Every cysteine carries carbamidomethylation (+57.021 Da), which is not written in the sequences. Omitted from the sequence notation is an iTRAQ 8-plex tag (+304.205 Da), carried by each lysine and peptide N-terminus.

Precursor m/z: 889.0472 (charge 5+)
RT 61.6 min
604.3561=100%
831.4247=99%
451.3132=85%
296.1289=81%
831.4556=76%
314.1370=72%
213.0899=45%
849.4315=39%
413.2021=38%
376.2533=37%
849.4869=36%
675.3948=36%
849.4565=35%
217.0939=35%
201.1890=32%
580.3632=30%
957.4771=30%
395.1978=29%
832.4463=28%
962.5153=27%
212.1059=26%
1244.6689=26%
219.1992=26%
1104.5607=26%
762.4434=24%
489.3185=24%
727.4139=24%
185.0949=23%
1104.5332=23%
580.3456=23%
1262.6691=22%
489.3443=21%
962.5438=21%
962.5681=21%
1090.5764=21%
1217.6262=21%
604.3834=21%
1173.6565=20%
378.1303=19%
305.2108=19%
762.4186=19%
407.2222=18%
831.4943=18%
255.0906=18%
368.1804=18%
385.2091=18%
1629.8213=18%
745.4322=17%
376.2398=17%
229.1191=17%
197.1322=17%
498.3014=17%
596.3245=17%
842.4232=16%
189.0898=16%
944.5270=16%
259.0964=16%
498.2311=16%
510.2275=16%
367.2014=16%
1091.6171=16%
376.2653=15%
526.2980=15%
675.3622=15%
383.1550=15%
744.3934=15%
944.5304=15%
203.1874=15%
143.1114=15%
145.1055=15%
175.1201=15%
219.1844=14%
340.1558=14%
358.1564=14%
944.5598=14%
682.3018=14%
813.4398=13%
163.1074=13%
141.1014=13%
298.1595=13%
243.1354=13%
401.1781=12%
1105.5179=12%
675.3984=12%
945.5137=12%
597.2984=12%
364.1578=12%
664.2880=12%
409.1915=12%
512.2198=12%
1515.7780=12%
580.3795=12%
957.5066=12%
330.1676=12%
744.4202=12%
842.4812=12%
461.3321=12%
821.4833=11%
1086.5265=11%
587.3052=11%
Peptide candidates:
1. ALDASSIQTASTTELDAVSAFSEIVPDTVIFDDFEK - 0.90
Elemental formula: C183[13C]14H310N44[15N]2O69; Calculated mass: 4440.2573 Da; Mass error: -13.0 ppm; Matched intensity: 34%; Bond coverage: 15 of 35; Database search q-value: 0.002; Neutral mass: 4440.200 Da; Specificity: one end was not made by the enzyme; Stretches of unproven order: L2-D3, T9-A10, S11-V25, P26-V29
Assignments:
tag ion	305.2108
internal ELD	358.1564
b1+	376.2533
internal FDD	378.1303
internal VPDT	413.2021
y1+	451.3132
a2+	461.3321
y2+	580.3632
b3+	604.3561
b4+	675.3984
y3+	727.4139
b5-H2O+	744.4202
b5+	762.4186
b6-H2O+	831.4556
b6+	849.4565
b7-H2O+	944.5304
y5+	957.4771
b7+	962.5438
y6-H2O+	1086.5265
b8+	1090.5764
y6+	1104.5607
b9-H2O+	1173.6565
y7+	1217.6262
b10-H2O+	1244.6689
b10+	1262.6691
y10-NH3+	1515.7780
y11+	1629.8213

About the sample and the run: In terms of species, the sample is from Arachis hypogaea. The sample: run type: fraction series; material: shell; extract: high-pH reversed-phase peptide fraction; itraq channels: mixed treatment conditions. Digestion of the proteins employed trypsin. Acquisition instrument: TripleTOF 5600.